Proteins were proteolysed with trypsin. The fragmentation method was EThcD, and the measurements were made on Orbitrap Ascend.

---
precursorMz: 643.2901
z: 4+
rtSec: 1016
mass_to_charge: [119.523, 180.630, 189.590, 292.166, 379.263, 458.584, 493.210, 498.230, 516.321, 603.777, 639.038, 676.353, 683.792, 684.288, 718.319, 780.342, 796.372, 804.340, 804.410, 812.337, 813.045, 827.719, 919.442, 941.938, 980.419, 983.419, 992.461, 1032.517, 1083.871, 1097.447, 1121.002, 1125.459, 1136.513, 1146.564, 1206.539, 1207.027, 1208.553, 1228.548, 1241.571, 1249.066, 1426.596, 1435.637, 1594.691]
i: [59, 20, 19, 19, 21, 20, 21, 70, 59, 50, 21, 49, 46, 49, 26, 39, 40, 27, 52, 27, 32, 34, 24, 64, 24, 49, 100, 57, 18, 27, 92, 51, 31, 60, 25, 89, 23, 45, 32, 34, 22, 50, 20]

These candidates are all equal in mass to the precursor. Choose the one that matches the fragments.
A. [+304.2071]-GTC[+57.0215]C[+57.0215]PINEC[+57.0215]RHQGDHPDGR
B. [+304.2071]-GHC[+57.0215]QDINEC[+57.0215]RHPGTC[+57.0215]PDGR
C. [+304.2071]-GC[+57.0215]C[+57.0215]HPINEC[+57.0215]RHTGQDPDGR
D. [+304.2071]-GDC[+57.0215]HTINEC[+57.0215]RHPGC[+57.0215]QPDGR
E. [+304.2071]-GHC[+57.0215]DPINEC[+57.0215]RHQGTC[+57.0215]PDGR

Best fit: B
The b, y, c and z ion matches total 4 for A, 17 for B, 4 for C, 4 for D and 8 for E.

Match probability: 99%
Assignments: c1 379.26; c2 516.32; precursor-NH3(4+) 639.04; c3 676.35; c9(2+) 718.32; b17(3+) 780.34; c10(2+) 796.37; c4 804.41; c5 919.44; c13(2+) 941.94; z9 980.42; c14(2+) 992.46; c6 1032.52; c16(2+) 1121.00; z10 1136.51; c7 1146.56; c18(2+) 1207.03; z12+H 1426.60; c9 1435.64